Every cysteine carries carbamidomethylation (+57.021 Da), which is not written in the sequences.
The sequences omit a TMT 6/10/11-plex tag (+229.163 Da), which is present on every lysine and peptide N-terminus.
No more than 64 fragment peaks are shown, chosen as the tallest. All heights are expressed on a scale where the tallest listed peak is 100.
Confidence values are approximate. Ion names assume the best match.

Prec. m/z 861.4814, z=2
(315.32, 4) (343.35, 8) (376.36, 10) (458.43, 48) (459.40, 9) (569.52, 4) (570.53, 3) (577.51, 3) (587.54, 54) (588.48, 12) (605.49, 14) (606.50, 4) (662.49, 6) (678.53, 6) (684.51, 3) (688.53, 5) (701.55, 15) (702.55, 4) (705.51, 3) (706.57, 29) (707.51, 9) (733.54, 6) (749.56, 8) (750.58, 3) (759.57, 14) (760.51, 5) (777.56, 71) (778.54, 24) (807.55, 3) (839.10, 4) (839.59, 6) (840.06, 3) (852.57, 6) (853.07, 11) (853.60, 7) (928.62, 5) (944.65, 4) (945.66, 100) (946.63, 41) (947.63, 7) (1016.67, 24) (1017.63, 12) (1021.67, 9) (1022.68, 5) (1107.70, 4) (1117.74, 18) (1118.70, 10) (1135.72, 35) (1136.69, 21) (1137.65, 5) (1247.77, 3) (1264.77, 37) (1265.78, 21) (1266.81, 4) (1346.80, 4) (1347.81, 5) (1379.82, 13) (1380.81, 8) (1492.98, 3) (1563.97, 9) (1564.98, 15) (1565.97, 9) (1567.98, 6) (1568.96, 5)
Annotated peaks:
  945.66 y6
  777.56 b5
  587.54 y3
  458.43 b2
  946.63 y6 isotope
  1264.77 y9
  1135.72 b8
  706.57 b4
  1016.67 y7
  778.54 b5 isotope
  1136.69 b8 isotope
  1265.78 y9 isotope
  1117.74 y8
  701.55 y4
  605.49 b3
  759.57 b5-H2O
  1379.82 y10
  1017.63 y7 isotope
  376.36 y1
  459.40 b2 isotope
  707.51 b4 isotope
  1021.67 b7
  1380.81 y10 isotope
  343.35 b1
  749.56 a5
  852.57 parent-H2O²⁺
  678.53 a4
  928.62 y6-NH3
  1022.68 b7 isotope
  1347.81 b10 isotope
  688.53 b4-H2O
  315.32 a1
  1346.80 b10
  606.50 b3 isotope
  702.55 y4 isotope
  569.52 y3-H2O
  1107.70 a8
  577.51 a3
  684.51 y4-NH3
  1247.77 y9-NH3
Potential peptides: {"IN(+0.98)FTAPFNPNK": 0.99}
Modified residues: deamidation on N2
Molecular formula: C75[13C]8H126N16[15N]2O21
Calculated monoisotopic mass: 1720.9554 Da
Mass error: -4.2 ppm
Share of listed intensity explained: 83%
Taxon: Mus musculus
Order not fixed by the main ion series: P6-F7, P9-N10

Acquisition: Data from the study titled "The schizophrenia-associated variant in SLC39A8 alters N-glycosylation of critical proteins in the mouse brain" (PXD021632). The biological source of the sample is Mus musculus. The study asks whether the schizophrenia-associated A391T variant of the manganese transporter SLC39A8 changes protein N-glycosylation in the brain, using homozygous knock-in mice compared with wild type. Cortex N-glycopeptides from several mice were enriched, TMT-labelled, pooled and fractionated by high-pH reversed phase. These runs are fractions of one multiplexed pool. The proteins were cleaved with trypsin. Mass spectrometer: Orbitrap Fusion Lumos. Fragmentation method: CID. Fragment masses are of low resolution, good to about 0.5 m/z.